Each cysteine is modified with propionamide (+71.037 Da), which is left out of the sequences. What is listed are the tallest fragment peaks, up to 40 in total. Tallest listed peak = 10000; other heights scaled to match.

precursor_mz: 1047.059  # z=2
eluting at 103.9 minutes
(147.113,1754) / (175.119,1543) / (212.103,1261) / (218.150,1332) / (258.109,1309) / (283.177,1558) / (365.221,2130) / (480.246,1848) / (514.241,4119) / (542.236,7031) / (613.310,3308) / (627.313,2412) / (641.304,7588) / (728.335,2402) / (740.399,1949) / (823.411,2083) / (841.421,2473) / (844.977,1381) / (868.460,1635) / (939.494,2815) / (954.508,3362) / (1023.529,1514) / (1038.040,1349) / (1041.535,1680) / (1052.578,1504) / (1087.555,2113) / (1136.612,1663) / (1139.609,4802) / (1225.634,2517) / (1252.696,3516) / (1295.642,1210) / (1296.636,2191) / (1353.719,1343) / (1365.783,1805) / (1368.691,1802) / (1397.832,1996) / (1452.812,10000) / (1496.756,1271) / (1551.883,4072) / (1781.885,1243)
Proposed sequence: GAEFHVSLLSIAQLFDFAK (0.99)
Elemental formula: C99H149N23O27
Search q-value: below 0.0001
Source protein: U3 small nucleolar RNA-associated protein 6 homolog (UTP6, Q9NYH9)
Residues: 235-253
Assignments: 147.11 = y1, 218.15 = y2, 258.11 = b3, 365.22 = y3, 480.25 = y4, 514.24 = a5, 542.24 = b5, 613.31 = a6, 627.31 = y5, 641.30 = b6, 728.34 = b7, 740.40 = y6, 823.41 = b8-H2O, 841.42 = b8, 844.98 = y15++, 868.46 = y7, 939.49 = y8, 954.51 = b9, 1023.53 = b10-H2O, 1041.54 = b10, 1052.58 = y9, 1136.61 = b11-H2O, 1139.61 = y10, 1252.70 = y11, 1353.72 = b13, 1365.78 = y12, 1452.81 = y13, 1551.88 = y14

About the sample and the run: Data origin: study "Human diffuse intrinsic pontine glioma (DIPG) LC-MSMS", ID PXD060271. The biological source of the sample is Homo sapiens. The study examines how H3.3K27M oncohistones drive CREB5/ID1 expression to sustain stem-like states in diffuse intrinsic pontine glioma (DIPG) cells, and how CREB5 works with the chromatin remodeler BRG1. This dataset is an anti-Flag immunoprecipitation mass spectrometry experiment in DIPG cells, comparing a Flag-tagged bait with an empty vector control. Digestion protease: trypsin. Instrument: Q Exactive HF; fragmentation: HCD.